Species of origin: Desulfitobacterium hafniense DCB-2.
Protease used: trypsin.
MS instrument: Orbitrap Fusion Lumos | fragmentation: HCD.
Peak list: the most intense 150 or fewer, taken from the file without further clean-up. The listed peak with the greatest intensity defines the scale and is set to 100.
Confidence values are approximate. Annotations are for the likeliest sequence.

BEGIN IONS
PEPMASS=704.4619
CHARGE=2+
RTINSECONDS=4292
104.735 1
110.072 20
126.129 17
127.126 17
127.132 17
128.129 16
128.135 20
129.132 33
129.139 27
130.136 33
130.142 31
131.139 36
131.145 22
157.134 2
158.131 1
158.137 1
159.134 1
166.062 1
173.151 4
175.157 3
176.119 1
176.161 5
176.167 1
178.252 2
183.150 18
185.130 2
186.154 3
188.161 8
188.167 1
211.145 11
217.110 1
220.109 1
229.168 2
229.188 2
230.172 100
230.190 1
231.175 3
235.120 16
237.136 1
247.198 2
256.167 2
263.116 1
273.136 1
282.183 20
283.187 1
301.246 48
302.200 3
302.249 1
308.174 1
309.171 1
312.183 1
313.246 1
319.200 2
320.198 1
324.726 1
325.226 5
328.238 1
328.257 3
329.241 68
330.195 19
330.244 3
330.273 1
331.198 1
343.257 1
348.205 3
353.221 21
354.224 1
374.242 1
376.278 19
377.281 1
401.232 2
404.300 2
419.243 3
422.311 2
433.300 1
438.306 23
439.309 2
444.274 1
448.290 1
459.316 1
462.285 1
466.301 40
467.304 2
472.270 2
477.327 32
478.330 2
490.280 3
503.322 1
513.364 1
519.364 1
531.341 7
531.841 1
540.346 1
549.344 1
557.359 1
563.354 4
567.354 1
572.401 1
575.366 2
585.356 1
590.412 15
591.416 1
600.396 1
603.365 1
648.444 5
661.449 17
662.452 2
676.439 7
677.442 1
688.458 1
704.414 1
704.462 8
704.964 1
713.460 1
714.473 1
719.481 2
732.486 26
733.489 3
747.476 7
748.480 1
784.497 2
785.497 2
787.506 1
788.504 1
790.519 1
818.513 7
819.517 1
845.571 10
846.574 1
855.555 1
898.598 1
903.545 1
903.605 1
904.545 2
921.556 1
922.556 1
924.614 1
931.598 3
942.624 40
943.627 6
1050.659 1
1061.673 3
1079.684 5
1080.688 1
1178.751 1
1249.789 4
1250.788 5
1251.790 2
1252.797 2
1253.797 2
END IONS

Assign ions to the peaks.
110.07: Imm-H
126.13: reporter ion
127.13: reporter ion
127.13: reporter ion
128.13: reporter ion
128.14: reporter ion
129.13: reporter ion
129.14: reporter ion
130.14: reporter ion
130.14: reporter ion
131.14: reporter ion
131.15: reporter ion
157.13: int. IA-CO
183.15: int. PI-CO
185.13: int. IA
211.15: int. PI
230.17: intact tag
231.18: intact tag isotope
235.12: int. HP
256.17: int. IAA
282.18: int. PIA
283.19: int. PIA isotope
301.25: a1
302.25: a1 isotope
329.24: b1
330.24: b1 isotope
348.21: int. HPI
353.22: int. PIAA
354.22: int. PIAA isotope
374.24: b5^2+
376.28: y1
377.28: y1 isotope
419.24: int. HPIA
438.31: a2
439.31: a2 isotope
448.29: b2-H2O
459.32: y2-H2O
466.30: b2
467.30: b2 isotope
477.33: y2
478.33: y2 isotope
531.34: y8-H2O^2+
531.84: y8-H2O^2+ isotope
540.35: y8^2+
563.35: b3
567.35: int. PIAAIT
572.40: y3-H2O
590.41: y3
591.42: y3 isotope
648.44: a4
661.45: y4
662.45: y4 isotope
676.44: b4
677.44: b4 isotope
704.46: parent^2+
704.96: parent^2+ isotope
714.47: y5-H2O
719.48: a5
732.49: y5
733.49: y5 isotope
747.48: b5
748.48: b5 isotope
790.52: a6
818.51: b6
819.52: b6 isotope
845.57: y6
846.57: y6 isotope
903.61: a7
924.61: y7-H2O
931.60: b7
942.62: y7
943.63: y7 isotope
1061.67: y8-H2O
1079.68: y8
1080.69: y8 isotope

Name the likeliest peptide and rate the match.
[TMT6plex]-VHPIAAITK[TMT6plex]
Confidence in the match: very high
Also possible: none

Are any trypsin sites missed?
The peptide contains none.

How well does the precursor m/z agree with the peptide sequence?
Computed m/z 704.4580, giving +5.5 ppm error.